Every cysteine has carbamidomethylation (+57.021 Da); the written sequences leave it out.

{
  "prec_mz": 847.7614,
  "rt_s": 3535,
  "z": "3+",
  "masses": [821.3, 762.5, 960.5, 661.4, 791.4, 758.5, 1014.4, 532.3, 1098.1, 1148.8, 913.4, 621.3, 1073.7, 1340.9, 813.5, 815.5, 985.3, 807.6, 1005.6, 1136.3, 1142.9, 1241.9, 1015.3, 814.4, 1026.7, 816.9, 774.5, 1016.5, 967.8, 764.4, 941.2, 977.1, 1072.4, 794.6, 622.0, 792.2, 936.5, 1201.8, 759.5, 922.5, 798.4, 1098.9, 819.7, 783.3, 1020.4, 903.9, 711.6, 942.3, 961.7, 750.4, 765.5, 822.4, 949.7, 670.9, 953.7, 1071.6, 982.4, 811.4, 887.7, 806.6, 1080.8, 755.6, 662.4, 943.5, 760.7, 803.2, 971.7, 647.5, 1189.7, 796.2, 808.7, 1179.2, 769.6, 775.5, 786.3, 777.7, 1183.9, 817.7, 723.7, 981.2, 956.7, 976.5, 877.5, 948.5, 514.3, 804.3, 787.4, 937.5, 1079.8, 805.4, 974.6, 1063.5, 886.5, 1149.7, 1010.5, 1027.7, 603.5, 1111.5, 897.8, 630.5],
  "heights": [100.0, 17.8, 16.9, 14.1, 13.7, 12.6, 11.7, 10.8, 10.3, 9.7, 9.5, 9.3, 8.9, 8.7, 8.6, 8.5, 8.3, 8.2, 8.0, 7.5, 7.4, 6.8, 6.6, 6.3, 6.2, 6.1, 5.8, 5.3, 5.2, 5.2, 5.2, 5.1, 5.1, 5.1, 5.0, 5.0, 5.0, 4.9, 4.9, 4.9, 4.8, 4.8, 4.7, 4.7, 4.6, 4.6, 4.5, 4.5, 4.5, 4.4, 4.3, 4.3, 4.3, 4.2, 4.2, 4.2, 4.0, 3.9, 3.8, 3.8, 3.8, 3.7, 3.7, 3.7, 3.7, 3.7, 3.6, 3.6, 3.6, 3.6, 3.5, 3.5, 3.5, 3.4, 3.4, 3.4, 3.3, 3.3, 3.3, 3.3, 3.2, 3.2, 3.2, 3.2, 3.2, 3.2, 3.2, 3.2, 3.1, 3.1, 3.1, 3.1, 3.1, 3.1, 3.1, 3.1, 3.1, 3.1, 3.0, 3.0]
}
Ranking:
1. MELQQQQQQVVQLEGLENATAR [99%]
Molecular formula: C105H177N33O38S
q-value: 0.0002
Ion assignments:
532.3	y5+
630.5	b5+
661.4	y6+
662.4	y6+ M+1
758.5	b6+
759.5	b6+ M+1
774.5	y7+
775.5	y7+ M+1
791.4	b13++
813.5	y8-H2O+
886.5	b7+
960.5	y9+
961.7	y9+ M+1
1014.4	b8+
1015.3	b8+ M+1
1073.7	y10+
1098.1	b19++
1148.8	b20++
1201.8	y11+
1241.9	b10+
1340.9	b11+

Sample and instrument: The proteins underwent trypsin digestion. Low-resolution MS/MS; allow 0.5 m/z on fragment masses.